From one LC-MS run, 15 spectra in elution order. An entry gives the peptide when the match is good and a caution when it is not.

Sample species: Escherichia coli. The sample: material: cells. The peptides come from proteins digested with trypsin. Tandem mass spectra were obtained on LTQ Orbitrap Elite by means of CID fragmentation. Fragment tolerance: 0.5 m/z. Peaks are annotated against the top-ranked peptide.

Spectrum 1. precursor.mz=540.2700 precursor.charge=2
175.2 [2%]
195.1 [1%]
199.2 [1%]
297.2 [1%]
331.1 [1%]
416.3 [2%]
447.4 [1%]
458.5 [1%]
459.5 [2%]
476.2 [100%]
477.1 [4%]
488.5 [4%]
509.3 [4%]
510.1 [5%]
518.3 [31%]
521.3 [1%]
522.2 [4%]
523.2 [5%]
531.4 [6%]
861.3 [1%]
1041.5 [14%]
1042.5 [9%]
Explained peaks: none made
Peptide call: no reliable match
Neutral mass: 1078.525 Da

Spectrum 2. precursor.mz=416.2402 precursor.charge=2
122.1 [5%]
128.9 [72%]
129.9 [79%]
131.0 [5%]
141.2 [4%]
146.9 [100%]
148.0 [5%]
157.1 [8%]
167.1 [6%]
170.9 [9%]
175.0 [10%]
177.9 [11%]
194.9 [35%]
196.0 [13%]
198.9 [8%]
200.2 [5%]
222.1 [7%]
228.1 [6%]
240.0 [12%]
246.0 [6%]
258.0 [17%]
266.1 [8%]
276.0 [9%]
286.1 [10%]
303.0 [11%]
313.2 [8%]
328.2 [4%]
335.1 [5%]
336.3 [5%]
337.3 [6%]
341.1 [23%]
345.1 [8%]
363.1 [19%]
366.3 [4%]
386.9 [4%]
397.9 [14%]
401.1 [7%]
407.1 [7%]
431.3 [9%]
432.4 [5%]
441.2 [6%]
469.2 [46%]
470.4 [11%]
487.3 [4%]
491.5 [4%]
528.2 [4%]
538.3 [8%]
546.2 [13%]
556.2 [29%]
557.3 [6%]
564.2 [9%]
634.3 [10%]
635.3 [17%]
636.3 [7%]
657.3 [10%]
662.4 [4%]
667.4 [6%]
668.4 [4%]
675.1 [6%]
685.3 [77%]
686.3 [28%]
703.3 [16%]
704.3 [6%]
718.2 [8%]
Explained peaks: 146.9 y1 | 685.3 b6 | 128.9 a1 or y1-H2O | 469.2 b4 | 556.2 b5 | 686.3 b6 isotope | 341.1 b3 | 363.1 y3 | 258.0 y2-H2O | 470.4 b4 isotope | 657.3 a6 or y6-H2O | 276.0 y2 | 313.2 a3 | 345.1 y3-H2O | 538.3 b5-H2O | 441.2 a4 | 228.1 b2 | 557.3 b5 isotope | 246.0 y4 2+ | 528.2 a5
Peptide call: RAIQSEK
Probability: 99%
Elemental formula: C34H62N12O12
Share of listed intensity explained: 53%
Backbone bonds with an ion: 5 of 6
Neutral mass: 830.466 Da

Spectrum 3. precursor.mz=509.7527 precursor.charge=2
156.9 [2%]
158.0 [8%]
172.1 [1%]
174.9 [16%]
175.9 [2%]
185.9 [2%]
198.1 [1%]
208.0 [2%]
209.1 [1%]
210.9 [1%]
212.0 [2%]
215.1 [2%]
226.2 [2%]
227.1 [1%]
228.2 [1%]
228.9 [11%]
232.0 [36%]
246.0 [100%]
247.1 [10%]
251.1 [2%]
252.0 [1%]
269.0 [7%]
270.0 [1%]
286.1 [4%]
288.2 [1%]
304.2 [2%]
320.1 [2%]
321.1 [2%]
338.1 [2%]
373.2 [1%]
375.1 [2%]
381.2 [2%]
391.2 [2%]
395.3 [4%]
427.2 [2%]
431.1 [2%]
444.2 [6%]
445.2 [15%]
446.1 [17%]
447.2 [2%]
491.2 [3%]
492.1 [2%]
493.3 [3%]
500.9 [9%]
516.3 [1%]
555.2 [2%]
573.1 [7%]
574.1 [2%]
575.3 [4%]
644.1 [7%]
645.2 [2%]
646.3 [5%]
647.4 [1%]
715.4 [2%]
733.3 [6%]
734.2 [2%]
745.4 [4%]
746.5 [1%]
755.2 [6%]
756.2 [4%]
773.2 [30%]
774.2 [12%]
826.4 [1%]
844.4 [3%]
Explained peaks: 246.0 y2 | 773.2 b7 | 446.1 y4 | 174.9 y1 | 445.2 y8 2+ | 774.2 b7 isotope | 228.9 y2-NH3 | 500.9 precursor-H2O 2+ | 158.0 y1-NH3 | 269.0 b2-NH3 | 573.1 b5 | 644.1 b6 | 733.3 y7 | 444.2 b4 | 755.2 b7-H2O | 646.3 y6 | 286.1 b2 | 575.3 y5 | 844.4 b8 | 734.2 y7 isotope | 645.2 b6 isotope | 375.1 y3 | 447.2 y4 isotope | 156.9 y1-H2O | 574.1 b5 isotope | 647.4 y6 isotope
Peptide call: ERSAEAEAR
Probability: 99%
Elemental formula: C39H67N15O17
Share of listed intensity explained: 72%
Backbone bonds with an ion: 8 of 8
Neutral mass: 1017.491 Da

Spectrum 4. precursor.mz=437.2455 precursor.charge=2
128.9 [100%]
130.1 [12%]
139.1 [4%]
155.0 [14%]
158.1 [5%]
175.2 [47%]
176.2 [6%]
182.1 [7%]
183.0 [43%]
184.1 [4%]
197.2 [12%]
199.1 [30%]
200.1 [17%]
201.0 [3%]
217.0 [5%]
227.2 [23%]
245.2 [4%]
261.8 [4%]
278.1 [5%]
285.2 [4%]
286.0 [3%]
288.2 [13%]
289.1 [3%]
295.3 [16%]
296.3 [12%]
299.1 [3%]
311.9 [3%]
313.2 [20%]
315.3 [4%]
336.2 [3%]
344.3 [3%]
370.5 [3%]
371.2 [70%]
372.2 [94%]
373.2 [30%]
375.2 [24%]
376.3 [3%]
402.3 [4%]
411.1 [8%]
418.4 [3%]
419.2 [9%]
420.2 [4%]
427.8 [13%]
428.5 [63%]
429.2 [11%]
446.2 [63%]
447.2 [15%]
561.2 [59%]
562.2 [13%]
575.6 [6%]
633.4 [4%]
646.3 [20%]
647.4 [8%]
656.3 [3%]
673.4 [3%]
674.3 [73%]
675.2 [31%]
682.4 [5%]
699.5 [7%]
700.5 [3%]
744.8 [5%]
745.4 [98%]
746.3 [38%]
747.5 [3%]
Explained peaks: 745.4 y7 | 674.3 y6 | 446.2 y4 | 428.5 precursor-H2O 2+ | 561.2 y5 | 175.2 y1 | 183.0 b2-NH3 | 746.3 y7 isotope | 675.2 y6 isotope | 375.2 y3 | 313.2 b3 | 200.1 b2 | 295.3 b3-H2O | 447.2 y4 isotope | 562.2 y5 isotope | 411.1 b4-NH3 | 182.1 b2-H2O | 699.5 b7 | 682.4 b7-NH3 | 158.1 y1-NH3 | 285.2 a3 | 656.3 y6-H2O | 376.3 y3 isotope | 700.5 b7 isotope
Peptide call: KAIDAAER
Probability: 99%
Elemental formula: C36H64N12O13
Share of listed intensity explained: 54%
Backbone bonds with an ion: 6 of 7
Neutral mass: 872.476 Da

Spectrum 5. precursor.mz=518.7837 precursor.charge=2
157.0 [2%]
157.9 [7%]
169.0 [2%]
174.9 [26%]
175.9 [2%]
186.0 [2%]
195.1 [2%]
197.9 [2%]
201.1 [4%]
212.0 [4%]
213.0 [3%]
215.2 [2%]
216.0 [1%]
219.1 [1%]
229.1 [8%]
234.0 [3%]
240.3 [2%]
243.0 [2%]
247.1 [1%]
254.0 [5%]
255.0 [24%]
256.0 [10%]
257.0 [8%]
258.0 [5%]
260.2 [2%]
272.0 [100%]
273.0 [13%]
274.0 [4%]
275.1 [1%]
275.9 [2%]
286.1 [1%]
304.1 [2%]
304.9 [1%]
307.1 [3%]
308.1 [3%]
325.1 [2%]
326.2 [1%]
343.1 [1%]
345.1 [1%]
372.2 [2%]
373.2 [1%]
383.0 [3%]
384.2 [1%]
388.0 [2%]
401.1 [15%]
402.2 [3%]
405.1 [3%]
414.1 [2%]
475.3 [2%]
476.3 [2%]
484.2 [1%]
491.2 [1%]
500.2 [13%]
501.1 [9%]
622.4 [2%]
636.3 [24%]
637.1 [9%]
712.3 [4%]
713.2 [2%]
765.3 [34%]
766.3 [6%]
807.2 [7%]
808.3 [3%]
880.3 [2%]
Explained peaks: 272.0 y2 | 765.3 b7 | 174.9 y1 | 636.3 b6 | 255.0 y2-NH3 | 401.1 y3 | 637.1 b6 isotope | 766.3 b7 isotope | 254.0 y2-H2O | 712.3 y6 | 405.1 b4-NH3 | 307.1 b3-H2O | 402.2 y3 isotope | 713.2 y6 isotope
Peptide call: APRPVDEPR
Probability: 95%
Elemental formula: C44H73N15O14
Share of listed intensity explained: 61%
Backbone bonds with an ion: 4 of 8
Neutral mass: 1035.553 Da

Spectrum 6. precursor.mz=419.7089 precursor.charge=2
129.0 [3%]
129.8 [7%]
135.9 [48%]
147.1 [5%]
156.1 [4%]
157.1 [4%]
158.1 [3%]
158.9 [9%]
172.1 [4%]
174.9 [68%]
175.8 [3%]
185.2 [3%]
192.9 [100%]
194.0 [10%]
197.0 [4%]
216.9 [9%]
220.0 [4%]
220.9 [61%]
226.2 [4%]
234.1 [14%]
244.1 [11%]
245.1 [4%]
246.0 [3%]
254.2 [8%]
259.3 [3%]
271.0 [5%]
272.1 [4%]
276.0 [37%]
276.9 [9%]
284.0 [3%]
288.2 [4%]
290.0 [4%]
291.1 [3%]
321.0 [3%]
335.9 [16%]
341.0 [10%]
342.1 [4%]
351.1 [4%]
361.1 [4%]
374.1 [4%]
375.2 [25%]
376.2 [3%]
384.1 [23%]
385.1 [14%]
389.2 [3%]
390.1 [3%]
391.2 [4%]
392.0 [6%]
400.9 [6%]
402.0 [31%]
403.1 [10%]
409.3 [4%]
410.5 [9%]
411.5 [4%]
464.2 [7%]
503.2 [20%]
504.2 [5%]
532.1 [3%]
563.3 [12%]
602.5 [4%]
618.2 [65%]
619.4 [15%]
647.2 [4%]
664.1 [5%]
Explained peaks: 192.9 a2 | 174.9 y1 | 618.2 y5 | 220.9 b2 | 135.9 immonium Y | 276.0 y2 | 375.2 y3 | 503.2 y4 | 335.9 b3 | 619.4 y5 isotope | 563.3 b5 | 410.5 precursor-H2O 2+ | 664.1 b6 | 504.2 y4 isotope | 647.2 b6-NH3 | 376.2 y3 isotope
Peptide call: GYDQVTR
Probability: 99%
Elemental formula: C35H55N11O13
Share of listed intensity explained: 62%
Backbone bonds with an ion: 5 of 6
Neutral mass: 837.403 Da

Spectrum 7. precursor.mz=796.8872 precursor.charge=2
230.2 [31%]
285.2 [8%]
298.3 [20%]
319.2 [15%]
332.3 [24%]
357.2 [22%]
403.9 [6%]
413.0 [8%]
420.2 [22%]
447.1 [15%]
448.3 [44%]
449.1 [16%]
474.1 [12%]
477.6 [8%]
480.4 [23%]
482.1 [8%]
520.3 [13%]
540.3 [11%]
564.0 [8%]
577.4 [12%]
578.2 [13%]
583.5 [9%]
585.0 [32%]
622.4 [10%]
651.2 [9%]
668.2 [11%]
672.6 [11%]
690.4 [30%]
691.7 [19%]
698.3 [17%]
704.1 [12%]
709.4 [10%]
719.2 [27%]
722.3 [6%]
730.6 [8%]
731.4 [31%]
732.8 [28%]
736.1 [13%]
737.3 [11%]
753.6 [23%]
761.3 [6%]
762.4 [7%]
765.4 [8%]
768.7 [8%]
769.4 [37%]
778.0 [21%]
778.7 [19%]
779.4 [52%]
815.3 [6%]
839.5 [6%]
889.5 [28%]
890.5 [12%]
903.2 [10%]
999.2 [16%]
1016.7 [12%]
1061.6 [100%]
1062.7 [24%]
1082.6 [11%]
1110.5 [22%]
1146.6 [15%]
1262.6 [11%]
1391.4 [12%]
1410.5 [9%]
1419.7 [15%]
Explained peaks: 1061.6 y10 | 448.3 y4 | 690.4 y6 | 889.5 y8 | 1062.7 y10 isotope | 332.3 b3 | 449.1 y4 isotope | 890.5 y8 isotope | 577.4 y5
Peptide call: ALM[Oxidation]AEGDKAIEGTDR
Probability: 99%
Elemental formula: C64H109N19O26S
Share of listed intensity explained: 26%
Backbone bonds with an ion: 6 of 14
Neutral mass: 1591.760 Da

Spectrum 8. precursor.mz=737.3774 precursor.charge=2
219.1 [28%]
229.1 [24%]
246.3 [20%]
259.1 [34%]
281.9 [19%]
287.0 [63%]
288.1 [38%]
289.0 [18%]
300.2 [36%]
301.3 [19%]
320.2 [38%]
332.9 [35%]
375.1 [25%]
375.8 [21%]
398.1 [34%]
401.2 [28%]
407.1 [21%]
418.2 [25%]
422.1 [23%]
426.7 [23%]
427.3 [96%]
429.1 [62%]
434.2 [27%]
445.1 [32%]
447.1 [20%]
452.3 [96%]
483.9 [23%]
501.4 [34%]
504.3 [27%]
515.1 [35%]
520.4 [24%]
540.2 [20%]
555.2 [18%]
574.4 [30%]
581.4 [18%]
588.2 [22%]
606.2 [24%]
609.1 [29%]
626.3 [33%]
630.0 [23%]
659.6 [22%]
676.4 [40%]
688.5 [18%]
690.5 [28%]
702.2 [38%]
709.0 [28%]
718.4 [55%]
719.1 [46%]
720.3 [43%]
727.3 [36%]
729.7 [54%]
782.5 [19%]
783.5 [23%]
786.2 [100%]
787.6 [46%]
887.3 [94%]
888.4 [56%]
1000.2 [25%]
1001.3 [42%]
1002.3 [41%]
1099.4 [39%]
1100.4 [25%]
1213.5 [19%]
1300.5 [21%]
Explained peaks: 786.2 y7 | 887.3 y8 | 888.4 y8 isotope | 1099.4 y10 or b11 | 375.1 y3 or b4 | 1213.5 y11-NH3
Peptide call: GEGMVLTGPKEAER
Probability: 99%
Elemental formula: C61H104N18O22S
Share of listed intensity explained: 15%
Backbone bonds with an ion: 2 of 13
Neutral mass: 1472.740 Da

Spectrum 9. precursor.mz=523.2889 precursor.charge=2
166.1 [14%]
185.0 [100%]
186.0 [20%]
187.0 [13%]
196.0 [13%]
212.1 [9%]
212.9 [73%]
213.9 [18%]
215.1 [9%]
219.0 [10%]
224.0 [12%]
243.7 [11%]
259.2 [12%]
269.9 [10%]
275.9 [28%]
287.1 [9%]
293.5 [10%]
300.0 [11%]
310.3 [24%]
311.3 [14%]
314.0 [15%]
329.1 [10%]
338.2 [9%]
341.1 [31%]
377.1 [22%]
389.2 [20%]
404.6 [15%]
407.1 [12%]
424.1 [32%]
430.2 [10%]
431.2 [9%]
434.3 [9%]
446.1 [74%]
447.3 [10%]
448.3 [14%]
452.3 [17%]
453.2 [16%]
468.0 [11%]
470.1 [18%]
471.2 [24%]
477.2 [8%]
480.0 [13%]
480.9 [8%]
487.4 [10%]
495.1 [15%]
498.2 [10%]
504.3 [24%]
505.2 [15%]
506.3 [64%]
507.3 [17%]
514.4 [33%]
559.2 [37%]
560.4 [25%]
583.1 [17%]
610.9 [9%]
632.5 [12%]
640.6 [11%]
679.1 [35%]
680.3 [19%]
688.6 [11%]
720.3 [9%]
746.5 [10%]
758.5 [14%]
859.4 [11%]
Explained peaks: 446.1 y4 | 559.2 y5 | 514.4 precursor-H2O 2+ | 341.1 b4-NH3 | 275.9 y2 | 389.2 y3 | 470.1 b5-NH3 | 583.1 b6-NH3 | 447.3 y4 isotope | 269.9 b3-NH3 | 287.1 b3
Peptide call: QSAAELGLTR
Probability: 99%
Elemental formula: C43H76N14O16
Share of listed intensity explained: 23%
Backbone bonds with an ion: 5 of 9
Neutral mass: 1044.563 Da

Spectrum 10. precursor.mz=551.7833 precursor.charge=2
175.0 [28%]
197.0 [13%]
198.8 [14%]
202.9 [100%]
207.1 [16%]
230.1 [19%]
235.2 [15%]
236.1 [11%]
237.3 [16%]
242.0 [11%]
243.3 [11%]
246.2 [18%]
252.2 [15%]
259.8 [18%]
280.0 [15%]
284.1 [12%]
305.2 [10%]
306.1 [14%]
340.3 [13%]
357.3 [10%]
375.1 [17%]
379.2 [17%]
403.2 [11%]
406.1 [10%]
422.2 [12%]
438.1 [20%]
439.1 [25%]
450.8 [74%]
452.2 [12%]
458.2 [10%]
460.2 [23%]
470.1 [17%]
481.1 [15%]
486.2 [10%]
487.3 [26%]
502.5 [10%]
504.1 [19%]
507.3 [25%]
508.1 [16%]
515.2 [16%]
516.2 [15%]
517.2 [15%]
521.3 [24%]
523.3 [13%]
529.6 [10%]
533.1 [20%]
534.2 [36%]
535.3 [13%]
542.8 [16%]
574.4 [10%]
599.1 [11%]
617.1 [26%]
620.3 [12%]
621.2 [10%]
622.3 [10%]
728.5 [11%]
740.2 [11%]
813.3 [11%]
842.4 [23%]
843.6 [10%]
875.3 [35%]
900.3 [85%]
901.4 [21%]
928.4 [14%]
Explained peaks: 202.9 b2 | 900.3 y7 | 450.8 y7 2+ | 175.0 y1 or a2 | 617.1 y5 | 901.4 y7 isotope | 504.1 y4 | 375.1 y3 | 542.8 precursor-H2O 2+ | 928.4 b8
Peptide call: TTPWLEEAR
Probability: 99%
Elemental formula: C49H75N13O16
Share of listed intensity explained: 33%
Backbone bonds with an ion: 5 of 8
Neutral mass: 1101.552 Da

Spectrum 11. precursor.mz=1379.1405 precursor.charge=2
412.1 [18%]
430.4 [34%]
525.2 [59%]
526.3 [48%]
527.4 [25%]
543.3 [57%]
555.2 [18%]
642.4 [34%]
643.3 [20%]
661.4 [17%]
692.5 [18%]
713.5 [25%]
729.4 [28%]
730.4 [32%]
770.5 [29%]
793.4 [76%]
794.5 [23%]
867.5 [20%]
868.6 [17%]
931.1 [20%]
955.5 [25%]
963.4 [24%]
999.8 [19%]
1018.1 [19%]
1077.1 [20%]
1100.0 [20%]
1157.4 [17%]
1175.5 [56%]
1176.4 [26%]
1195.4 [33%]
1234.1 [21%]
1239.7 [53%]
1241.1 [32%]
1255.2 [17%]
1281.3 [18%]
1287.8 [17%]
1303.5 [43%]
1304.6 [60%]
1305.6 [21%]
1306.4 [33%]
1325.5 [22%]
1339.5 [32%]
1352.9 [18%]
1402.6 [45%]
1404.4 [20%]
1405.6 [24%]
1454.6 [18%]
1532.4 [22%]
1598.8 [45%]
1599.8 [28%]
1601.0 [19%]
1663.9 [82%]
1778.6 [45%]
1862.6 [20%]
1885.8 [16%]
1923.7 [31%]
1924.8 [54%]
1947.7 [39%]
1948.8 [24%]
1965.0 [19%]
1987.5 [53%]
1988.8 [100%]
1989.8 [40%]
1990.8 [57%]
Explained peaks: 793.4 y6 | 525.2 b5-H2O | 543.3 b5 | 1175.5 y10 | 1402.6 y13 | 1303.5 y12 | 430.4 b4 or y3-H2O | 642.4 b6 | 770.5 b7 | 1176.4 y10 isotope | 963.4 b9-NH3 | 794.5 y6 isotope | 867.5 b8 | 1965.0 b19 | 412.1 b4-H2O | 1454.6 b13 | 1157.4 y10-H2O
Peptide call: [Gln->pyro-Glu]-QGC[Carbamidomethyl]TIVQPLDMEVGAGTSHPM[Oxidation]TC[Carbamidomethyl]LR
Probability: 90%
Elemental formula: C113H185N33O39S4
Share of listed intensity explained: 29%
Backbone bonds with an ion: 8 of 24
Neutral mass: 2756.266 Da

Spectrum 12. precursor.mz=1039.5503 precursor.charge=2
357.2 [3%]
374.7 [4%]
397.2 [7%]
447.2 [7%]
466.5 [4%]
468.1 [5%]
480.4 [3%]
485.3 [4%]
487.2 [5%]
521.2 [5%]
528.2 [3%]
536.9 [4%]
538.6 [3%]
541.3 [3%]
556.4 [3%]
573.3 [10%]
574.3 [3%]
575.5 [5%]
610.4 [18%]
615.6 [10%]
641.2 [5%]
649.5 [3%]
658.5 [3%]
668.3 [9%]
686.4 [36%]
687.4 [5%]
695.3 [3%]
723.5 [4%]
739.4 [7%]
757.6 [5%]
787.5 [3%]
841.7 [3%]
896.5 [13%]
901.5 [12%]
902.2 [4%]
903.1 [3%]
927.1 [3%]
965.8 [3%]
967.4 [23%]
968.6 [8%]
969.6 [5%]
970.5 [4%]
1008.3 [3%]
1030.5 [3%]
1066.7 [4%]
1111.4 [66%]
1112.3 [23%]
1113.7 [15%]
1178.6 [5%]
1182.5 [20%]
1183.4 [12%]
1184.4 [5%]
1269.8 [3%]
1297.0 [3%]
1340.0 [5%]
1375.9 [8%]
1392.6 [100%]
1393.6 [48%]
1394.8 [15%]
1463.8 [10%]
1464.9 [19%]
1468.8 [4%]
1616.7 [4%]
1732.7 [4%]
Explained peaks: 1392.6 y12 | 1111.4 y9 | 1393.6 y12 isotope | 686.4 b6 | 967.4 b9 | 1112.3 y9 isotope | 1182.5 y10 | 610.4 y5 | 896.5 b8 | 901.5 y7 | 1183.4 y10 isotope | 1463.8 y13 | 615.6 b5 | 668.3 b6-H2O | 968.6 b9 isotope | 1375.9 y12-NH3 | 447.2 y4 | 487.2 b4 | 687.4 b6 isotope | 1732.7 b15 | 1468.8 b13 | 556.4 y9 2+ | 1030.5 precursor-H2O 2+ | 658.5 a6
Peptide call: ILMEQAPIAPIYQYTNGR
Probability: 99%
Elemental formula: C94H148N24O27S
Share of listed intensity explained: 69%
Backbone bonds with an ion: 9 of 17
Neutral mass: 2077.086 Da

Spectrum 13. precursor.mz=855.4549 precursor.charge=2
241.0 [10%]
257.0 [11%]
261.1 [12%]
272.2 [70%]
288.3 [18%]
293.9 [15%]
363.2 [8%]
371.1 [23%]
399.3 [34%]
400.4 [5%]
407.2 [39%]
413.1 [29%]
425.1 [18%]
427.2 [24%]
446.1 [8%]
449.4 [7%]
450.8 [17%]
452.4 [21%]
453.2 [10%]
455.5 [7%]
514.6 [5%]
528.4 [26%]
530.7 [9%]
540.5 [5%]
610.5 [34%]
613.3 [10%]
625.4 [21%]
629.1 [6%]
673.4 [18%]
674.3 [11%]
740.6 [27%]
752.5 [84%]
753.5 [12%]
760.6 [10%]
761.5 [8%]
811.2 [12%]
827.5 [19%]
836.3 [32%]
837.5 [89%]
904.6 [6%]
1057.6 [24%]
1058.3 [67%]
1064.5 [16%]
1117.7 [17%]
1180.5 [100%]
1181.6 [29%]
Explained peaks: 1180.5 y11 | 752.5 y7 | 399.3 b4 | 1181.6 y11 isotope | 1057.6 b10 | 371.1 a4 | 827.5 b8-H2O | 753.5 y7 isotope | 629.1 b6 | 400.4 b4 isotope
Peptide call: [Gln->pyro-Glu]-QSSLMVESLVQKLAHG
Probability: 90%
Elemental formula: C74H124N20O24S
Share of listed intensity explained: 31%
Backbone bonds with an ion: 5 of 15
Neutral mass: 1708.895 Da

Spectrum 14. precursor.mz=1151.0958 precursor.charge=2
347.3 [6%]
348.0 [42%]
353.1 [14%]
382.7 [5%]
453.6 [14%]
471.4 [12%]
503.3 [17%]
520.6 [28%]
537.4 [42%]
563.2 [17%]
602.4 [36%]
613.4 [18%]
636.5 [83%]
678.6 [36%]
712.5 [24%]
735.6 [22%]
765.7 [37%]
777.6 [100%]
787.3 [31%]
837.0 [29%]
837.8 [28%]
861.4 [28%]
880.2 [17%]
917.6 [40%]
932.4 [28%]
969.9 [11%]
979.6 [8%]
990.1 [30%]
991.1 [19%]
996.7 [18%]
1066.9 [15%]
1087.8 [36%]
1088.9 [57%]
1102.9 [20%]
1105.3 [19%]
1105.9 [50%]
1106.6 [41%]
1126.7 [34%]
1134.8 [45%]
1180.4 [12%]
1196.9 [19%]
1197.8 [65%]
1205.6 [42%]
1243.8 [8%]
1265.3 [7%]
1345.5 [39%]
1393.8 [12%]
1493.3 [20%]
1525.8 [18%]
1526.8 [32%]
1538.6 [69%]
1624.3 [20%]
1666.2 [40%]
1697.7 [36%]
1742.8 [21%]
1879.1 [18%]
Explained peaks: 636.5 b7 | 1105.9 b12 | 537.4 b6 | 1666.2 y16 | 1087.8 b12-H2O | 520.6 b6-NH3 | 1196.9 y11 | 1525.8 b16 | 996.7 y9 | 563.2 y5 | 353.1 b4 | 979.6 y9-NH3
Peptide call: [Gln->pyro-Glu]-QVAAALVQAGNVAEGYVNGM[Oxidation]LAR
Probability: 90%
Elemental formula: C99H161N29O32S
Share of listed intensity explained: 23%
Backbone bonds with an ion: 7 of 22
Neutral mass: 2300.177 Da

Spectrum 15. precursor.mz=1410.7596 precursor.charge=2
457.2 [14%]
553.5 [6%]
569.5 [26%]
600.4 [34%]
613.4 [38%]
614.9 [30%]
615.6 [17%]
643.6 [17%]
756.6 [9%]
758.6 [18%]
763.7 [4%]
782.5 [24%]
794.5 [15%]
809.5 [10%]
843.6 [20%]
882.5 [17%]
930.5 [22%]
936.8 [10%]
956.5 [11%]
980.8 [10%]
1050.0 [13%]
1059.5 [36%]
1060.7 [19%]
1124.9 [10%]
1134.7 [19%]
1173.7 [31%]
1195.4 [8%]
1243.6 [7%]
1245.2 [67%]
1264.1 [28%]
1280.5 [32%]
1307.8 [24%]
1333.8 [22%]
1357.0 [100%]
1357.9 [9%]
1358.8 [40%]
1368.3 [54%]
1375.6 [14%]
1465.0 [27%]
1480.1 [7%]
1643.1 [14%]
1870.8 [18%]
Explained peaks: 1357.0 y14 | 613.4 b7 | 1059.5 y11 | 1280.5 b13 | 1173.7 y24-H2O 2+ | 1465.0 b15 | 930.5 y10 | 1333.8 b14-H2O | 843.6 y9 | 1060.7 y11 isotope | 615.6 y6 | 457.2 b5 | 1375.6 y28 2+ | 1357.9 y14 isotope | 1243.6 y13
Peptide call: AGAAWGVDPQLITAIIAIESGGNPNAVSK
Probability: 90%
Elemental formula: C125H202N34O40
Share of listed intensity explained: 43%
Backbone bonds with an ion: 10 of 28
Neutral mass: 2819.505 Da